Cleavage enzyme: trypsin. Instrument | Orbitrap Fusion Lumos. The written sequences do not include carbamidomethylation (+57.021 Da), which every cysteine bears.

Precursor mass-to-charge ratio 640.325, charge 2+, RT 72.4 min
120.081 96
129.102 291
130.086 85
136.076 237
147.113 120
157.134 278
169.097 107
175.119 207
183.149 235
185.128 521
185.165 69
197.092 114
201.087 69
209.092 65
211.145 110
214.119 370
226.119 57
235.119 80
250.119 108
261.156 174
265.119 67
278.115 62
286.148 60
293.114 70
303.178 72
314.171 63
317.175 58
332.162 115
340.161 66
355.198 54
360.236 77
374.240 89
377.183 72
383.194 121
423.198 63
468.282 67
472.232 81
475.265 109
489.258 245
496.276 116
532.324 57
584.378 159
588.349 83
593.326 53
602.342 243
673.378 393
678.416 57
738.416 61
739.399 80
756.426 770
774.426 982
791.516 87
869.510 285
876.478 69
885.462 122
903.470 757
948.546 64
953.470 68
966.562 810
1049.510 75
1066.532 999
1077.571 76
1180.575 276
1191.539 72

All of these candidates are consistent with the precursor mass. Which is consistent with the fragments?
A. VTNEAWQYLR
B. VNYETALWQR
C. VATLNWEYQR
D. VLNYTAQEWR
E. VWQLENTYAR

B.

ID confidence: 0.99
Identified fragments:
175.119 → y1
303.178 → y2
489.258 → y3
602.342 → y4
673.378 → y5
774.426 → y6
903.470 → y7
1066.532 → y8
1180.575 → y9
214.119 → b2
377.183 → b3
286.148 → y2-NH3
472.232 → y3-NH3
885.462 → y7-H2O
1049.510 → y8-NH3
197.092 → b2-NH3
157.134 → int. AL-CO
185.128 → int. AL
250.119 → int. NY-CO
265.119 → int. YE-CO
278.115 → int. NY
293.114 → int. YE
136.076 → immonium Y